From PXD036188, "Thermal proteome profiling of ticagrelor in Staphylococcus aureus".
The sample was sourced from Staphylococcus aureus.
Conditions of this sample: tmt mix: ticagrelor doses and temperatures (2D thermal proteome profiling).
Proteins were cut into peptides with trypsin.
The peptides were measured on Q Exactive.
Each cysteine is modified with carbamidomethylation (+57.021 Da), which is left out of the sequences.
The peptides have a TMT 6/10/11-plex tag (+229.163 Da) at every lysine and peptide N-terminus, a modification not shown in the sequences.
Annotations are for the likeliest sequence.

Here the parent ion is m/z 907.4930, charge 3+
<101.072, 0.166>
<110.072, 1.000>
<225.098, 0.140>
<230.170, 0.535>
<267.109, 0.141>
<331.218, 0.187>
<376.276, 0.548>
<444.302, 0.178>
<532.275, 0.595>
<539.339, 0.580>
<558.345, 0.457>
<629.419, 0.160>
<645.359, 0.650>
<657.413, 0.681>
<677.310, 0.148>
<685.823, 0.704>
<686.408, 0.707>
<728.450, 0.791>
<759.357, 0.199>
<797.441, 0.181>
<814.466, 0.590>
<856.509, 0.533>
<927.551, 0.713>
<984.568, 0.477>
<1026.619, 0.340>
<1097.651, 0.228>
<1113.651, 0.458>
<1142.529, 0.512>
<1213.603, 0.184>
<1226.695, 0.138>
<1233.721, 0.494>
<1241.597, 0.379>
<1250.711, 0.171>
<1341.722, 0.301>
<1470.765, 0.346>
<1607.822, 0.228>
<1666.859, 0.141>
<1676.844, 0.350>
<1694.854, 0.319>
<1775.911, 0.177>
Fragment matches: [(376.276, "y1+"), (539.339, "y2+"), (686.408, "y3+"), (814.466, "y4+"), (927.551, "y5+"), (1026.619, "y6+"), (1113.651, "y7+"), (1250.711, "y8+"), (331.218, "b1+"), (444.302, "b2+"), (558.345, "b3+"), (657.413, "b4+"), (728.450, "b5+"), (856.509, "b6+"), (984.568, "b7+"), (1097.651, "b8+"), (1226.695, "b9+"), (1341.722, "b10+"), (1470.765, "b11+"), (1607.822, "b12+"), (1694.854, "b13+"), (797.441, "y4-NH3+"), (1676.844, "b13-H2O+"), (1775.911, "b14-H2O+"), (629.419, "a4+"), (1666.859, "a13+"), (225.098, "int(HS)"), (267.109, "int(EH)"), (101.072, "imm(Q)"), (110.072, "imm(H)"), (230.170, "intact tag")]
Matches:
#1 TINVAQQLEDEHSVLQFYK (prob. 0.99)
Modified residues: only the fixed ones; Elemental formula: C117[13C]8H196N28[15N]2O37; Calculated monoisotopic mass: 2719.4587 Da; Precursor error: -0.6 ppm; Bond coverage: 18 of 18; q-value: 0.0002; Observed mass: 2719.457 Da